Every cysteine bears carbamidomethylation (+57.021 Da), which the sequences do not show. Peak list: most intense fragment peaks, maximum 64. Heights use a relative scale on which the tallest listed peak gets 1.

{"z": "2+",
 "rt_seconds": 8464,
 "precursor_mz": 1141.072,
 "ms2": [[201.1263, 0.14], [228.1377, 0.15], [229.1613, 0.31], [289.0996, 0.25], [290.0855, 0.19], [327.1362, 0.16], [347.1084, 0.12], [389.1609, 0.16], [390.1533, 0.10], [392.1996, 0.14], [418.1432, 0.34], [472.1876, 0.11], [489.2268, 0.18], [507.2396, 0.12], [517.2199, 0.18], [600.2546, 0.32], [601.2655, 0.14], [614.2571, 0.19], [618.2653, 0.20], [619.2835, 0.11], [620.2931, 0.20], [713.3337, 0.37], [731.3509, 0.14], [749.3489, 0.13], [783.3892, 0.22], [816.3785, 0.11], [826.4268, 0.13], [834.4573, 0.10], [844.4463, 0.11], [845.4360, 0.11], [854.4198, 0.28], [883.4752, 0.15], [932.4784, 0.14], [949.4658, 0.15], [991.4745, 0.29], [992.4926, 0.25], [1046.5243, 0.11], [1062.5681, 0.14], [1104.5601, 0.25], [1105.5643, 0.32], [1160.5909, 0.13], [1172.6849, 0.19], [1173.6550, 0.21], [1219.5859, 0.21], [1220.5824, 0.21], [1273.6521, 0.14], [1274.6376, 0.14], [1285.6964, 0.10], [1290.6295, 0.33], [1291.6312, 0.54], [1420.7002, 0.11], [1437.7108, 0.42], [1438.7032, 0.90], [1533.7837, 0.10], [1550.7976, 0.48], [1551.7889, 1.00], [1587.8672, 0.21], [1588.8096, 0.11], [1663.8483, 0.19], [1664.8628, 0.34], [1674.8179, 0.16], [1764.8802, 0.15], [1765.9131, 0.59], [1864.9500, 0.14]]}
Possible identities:
#1 AGCEVTILFADLHAYLDNMK [99%]
Modifications: only the fixed ones | Calculated mass: 2280.0919 Da | Taxon: Homo sapiens | Observed mass: 2280.129 Da | Residues whose order the peaks leave open: G2-C3, Y15-D17, N18-K20
Annotated peaks: b3+ 289.0996; y3+ 392.1996; b4+ 418.1432; b5+ 517.2199; b6-H2O+ 600.2546; b6+ 618.2653; b7-H2O+ 713.3337; b7+ 731.3509; y6+ 783.3892; b8-H2O+ 826.4268; b8+ 844.4463; y7+ 854.4198; y16++ 932.4784; b9+ 991.4745; y9+ 1104.5601; y19++ 1105.5643; y10+ 1219.5859; y10+ iso1 1220.5824; b12+ 1290.6295; y12+ 1437.7108; y13-NH3+ 1533.7837; y13+ 1550.7976; y14+ 1663.8483; y14+ iso1 1664.8628; y15+ 1764.8802

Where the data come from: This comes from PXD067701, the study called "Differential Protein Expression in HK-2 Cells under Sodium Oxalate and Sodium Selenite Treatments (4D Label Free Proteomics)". The origin of the sample is Homo sapiens. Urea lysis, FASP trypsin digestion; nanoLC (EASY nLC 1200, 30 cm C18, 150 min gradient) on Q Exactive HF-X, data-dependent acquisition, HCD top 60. Conditions of this sample: strain: HK-2; material: cells. Protease: trypsin. Method used for fragmentation: HCD.